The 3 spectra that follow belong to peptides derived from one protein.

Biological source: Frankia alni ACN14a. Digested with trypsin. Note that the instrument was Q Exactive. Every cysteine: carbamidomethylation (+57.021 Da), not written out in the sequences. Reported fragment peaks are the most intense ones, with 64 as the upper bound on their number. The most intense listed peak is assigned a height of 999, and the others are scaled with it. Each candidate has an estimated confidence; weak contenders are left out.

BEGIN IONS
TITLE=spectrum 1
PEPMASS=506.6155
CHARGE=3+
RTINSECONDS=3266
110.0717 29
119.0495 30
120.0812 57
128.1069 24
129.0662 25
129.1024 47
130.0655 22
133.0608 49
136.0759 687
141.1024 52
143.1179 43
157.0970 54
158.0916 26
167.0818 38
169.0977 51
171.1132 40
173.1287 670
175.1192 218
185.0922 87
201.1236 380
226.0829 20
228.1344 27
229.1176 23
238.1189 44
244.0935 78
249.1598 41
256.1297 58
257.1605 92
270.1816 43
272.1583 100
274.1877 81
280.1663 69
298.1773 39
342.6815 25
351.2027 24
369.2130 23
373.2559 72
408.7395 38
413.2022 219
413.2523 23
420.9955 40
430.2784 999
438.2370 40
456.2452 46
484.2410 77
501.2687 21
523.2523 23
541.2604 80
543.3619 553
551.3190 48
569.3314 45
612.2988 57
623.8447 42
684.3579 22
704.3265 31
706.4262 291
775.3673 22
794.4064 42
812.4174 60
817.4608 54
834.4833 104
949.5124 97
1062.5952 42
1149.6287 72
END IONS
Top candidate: TVAPSLDQYLGVVR
Chance of being right: 99%
Annotated peaks: y4 (430.2784); Y immonium (136.0759); a2 (173.1287); y5 (543.3619); b2 (201.1236); y6 (706.4262); int(PSLD) (413.2022); y1 (175.1192); y7 (834.4833); b3 (272.1583); y8 (949.5124); y2-17 (257.1605); int(PS) (185.0922); y2 (274.1877); int(PSLDQ) (541.2604); int(DQ) (244.0935); y3 (373.2559); y10 (1149.6287); int(PSL-18) (280.1663); b8 (812.4174); int(APS) (256.1297); int(GV) (157.0970); y7-17 (817.4608); int(AP-28) (141.1024); int(AP) (169.0977); b6-18 (551.3190); int(GV-28) (129.1024); b5 (456.2452); b6 (569.3314); int(APS-18) (238.1189); int(VA-28) (143.1179); int(LGV) (270.1816); b8-18 (794.4064); y11^2+ (623.8447); y9 (1062.5952); b5-18 (438.2370); int(VA) (171.1132); int(PSL) (298.1773); int(PS-18) (167.0818); int(PSLDQY) (704.3265); y1-17 (158.0916); b4-18 (351.2027); int(LD) (229.1176); b4 (369.2130); y4-17 (413.2523); b7 (684.3579)

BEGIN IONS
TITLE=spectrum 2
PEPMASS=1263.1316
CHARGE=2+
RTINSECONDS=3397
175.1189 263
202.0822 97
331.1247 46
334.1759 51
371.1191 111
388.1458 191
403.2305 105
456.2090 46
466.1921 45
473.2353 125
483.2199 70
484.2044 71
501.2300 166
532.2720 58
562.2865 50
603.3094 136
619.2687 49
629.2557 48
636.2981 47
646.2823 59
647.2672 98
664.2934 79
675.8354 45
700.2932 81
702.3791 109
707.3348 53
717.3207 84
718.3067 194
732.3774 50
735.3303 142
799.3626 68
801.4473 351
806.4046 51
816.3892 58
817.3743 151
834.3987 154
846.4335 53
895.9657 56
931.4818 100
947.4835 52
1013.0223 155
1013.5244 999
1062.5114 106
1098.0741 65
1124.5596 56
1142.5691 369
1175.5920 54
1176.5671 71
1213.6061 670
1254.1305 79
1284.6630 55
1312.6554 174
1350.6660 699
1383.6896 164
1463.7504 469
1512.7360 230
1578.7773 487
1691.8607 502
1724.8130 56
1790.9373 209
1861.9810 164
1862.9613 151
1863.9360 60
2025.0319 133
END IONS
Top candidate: SNEGIYAVIDLHAEPDVVAELDR
Chance of being right: 99%
Annotated peaks: y9 (1013.5244); y12 (1350.6660); y11 (1213.6061); y15 (1691.8607); y14 (1578.7773); y13 (1463.7504); y10 (1142.5691); y7 (801.4473); y1 (175.1189); b14 (1512.7360); y16 (1790.9373); b7-17 (718.3067); b4 (388.1458); b12 (1312.6554); b5 (501.2300); y17 (1861.9810); b13 (1383.6896); y18^2+ (1013.0223); b8 (834.3987); b8-17 (817.3743); b7 (735.3303); y5 (603.3094); y18 (2025.0319); a5 (473.2353); b4-17 (371.1191); y6 (702.3791); b10 (1062.5114); y3 (403.2305); y17^2+ (931.4818); b6-17 (647.2672); b2 (202.0822); b7-18 (717.3207); b6 (664.2934); precursor-18^2+ (1254.1305); b5-17 (484.2044); b5-18 (483.2199); y20^2+ (1098.0741); b6-18 (646.2823); y4 (532.2720); b8-18 (816.3892); y16^2+ (895.9657); b16 (1724.8130); y10-18 (1124.5596); a12 (1284.6630); b11 (1175.5920); y15^2+ (846.4335); a7 (707.3348); b9 (947.4835); int(GIY) (334.1759); a8 (806.4046); y13^2+ (732.3774); a6 (636.2981); b3 (331.1247); y12^2+ (675.8354)

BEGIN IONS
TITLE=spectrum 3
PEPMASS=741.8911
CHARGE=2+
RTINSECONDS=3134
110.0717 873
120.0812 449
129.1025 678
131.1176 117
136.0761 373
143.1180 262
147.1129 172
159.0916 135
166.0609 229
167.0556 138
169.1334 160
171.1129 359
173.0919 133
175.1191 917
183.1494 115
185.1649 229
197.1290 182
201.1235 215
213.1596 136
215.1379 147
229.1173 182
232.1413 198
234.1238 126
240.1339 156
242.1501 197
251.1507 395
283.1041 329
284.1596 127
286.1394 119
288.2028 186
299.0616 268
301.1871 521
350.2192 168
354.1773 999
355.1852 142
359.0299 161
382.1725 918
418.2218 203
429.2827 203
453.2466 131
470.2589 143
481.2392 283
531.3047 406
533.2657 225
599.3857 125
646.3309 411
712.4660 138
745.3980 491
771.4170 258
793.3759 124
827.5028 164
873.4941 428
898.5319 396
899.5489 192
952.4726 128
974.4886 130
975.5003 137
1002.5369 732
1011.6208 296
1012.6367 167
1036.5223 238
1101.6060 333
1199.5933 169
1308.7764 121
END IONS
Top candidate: (pyro)-QGGGVVEKVDIWGR
Chance of being right: 99%
Annotated peaks: a5 (354.1773); b5 (382.1725); y1 (175.1191); y8 (1002.5369); y6 (745.3980); y7 (873.4941); y5 (646.3309); y4 (531.3047); y9 (1101.6060); b4 (283.1041); b6 (481.2392); y3 (418.2218); y2 (232.1413); W immonium (159.0916); a6 (453.2466); b10 (952.4726)

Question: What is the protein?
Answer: Small ribosomal subunit protein bS6 (rpsF, Q0RAR4).

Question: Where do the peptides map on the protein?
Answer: TVAPSLDQYLGVVR (11-24), QGGGVVEKVDIWGR (25-38), SNEGIYAVIDLHAEPDVVAELDR (48-70).

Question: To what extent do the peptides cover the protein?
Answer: 51 of the 100 residues, or 51%.